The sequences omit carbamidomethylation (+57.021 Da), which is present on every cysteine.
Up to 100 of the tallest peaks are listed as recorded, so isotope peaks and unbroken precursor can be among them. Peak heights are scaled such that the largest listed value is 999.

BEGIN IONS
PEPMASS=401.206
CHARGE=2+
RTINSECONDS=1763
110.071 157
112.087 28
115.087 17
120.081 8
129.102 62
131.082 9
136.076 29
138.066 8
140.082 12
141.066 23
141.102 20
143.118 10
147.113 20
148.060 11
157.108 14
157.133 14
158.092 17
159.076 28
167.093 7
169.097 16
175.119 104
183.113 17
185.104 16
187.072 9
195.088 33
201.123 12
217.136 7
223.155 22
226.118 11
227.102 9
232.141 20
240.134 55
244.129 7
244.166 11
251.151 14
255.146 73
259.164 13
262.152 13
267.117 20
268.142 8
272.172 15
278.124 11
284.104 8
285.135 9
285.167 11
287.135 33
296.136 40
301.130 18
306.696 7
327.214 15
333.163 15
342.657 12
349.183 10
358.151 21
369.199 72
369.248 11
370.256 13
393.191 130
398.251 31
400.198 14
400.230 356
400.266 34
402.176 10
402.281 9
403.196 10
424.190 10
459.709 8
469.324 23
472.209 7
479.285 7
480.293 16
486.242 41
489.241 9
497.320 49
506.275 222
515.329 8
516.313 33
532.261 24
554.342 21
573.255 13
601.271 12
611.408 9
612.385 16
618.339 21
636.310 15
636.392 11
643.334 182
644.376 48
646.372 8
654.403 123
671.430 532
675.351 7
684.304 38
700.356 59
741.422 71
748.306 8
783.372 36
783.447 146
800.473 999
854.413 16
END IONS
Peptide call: TGHIMSR
Reliability: secure
Formula: C32H56N12O10S
Monoisotopic mass: 800.3963 Da
Intensity explained: 22%
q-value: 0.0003
Precursor neutral mass: 800.397 Da
Fragment matches:
| m/z | ion |
|---|---|
| 110.07 | imm(H) |
| 112.09 | imm(R-NH3) |
| 131.08 | a2 |
| 141.07 | b2-H2O |
| 157.11 | y1-H2O |
| 158.09 | y1-NH3 |
| 159.08 | b2 |
| 175.12 | y1 |
| 262.15 | y2 |
| 268.14 | a3 |
| 278.12 | b3-H2O |
| 296.14 | b3 |
| 393.19 | y3 |
| 506.28 | y4 |
| 643.33 | y5 |
| 700.36 | y6 |
Probably mixed in: GEPAVM[Oxidation]DHSSR, charge 3, m/z 401.18; its peaks: b2 187.07, y3 349.18, y4 486.24, y5 601.27, y6 748.31

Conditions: Protease used: trypsin. Which instrument? Orbitrap Exploris 480.